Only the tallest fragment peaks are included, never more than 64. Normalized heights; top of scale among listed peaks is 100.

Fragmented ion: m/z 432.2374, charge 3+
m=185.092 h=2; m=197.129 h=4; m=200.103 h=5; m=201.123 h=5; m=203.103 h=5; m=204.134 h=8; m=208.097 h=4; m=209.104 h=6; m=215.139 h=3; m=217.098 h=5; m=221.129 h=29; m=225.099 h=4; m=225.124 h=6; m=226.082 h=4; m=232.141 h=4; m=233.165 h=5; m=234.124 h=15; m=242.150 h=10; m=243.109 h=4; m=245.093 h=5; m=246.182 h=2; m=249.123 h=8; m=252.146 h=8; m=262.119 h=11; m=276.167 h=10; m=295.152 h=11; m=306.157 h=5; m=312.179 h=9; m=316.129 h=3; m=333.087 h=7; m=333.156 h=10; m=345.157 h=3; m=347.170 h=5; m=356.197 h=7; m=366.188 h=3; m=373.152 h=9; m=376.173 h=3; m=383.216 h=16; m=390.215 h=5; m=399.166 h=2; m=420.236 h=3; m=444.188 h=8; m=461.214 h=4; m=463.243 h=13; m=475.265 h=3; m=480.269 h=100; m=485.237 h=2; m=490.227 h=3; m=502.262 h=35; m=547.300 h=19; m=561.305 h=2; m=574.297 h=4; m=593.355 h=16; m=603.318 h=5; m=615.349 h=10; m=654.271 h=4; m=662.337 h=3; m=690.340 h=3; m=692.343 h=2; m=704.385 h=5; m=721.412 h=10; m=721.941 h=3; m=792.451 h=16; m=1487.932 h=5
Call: LQNFAQLPAHR
Estimated probability: 99%
Close rivals: none found
Precursor error: -3.0 ppm | Explained intensity: 53% | Backbone bonds with an ion: 8 of 10 | Species: Homo sapiens | Measured neutral mass: 1293.690 Da | Residues whose order the peaks leave open: L1-Q2, H10-R11
Fragment assignments:
* 200.103 = internal AQ
* 209.104 = internal AH
* 225.124 = b2-NH3
* 234.124 = internal NF-CO
* 242.150 = b2
* 243.109 = internal QN
* 262.119 = internal NF
* 295.152 = y2-NH3
* 306.157 = internal PAH
* 312.179 = y2
* 333.156 = internal NFA
* 347.170 = internal FAQ
* 356.197 = b3
* 366.188 = y3-NH3
* 383.216 = y3
* 461.214 = internal QNFA
* 463.243 = y4-NH3
* 480.269 = y4
* 574.297 = b5
* 593.355 = y5
* 704.385 = y6-NH3
* 721.412 = y6
* 792.451 = y7

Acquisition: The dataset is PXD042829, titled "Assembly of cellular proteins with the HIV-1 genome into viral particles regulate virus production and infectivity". Organism(s): Homo sapiens. Conditions of this sample: strain: SupT1; material: whole-cell lysate; dataset: whole-cell proteome. Peptides were generated by digestion with trypsin. Instrument for these spectra: Q Exactive. Processing: isotope clusters collapsed and converted to charge 1; other peaks left as measured.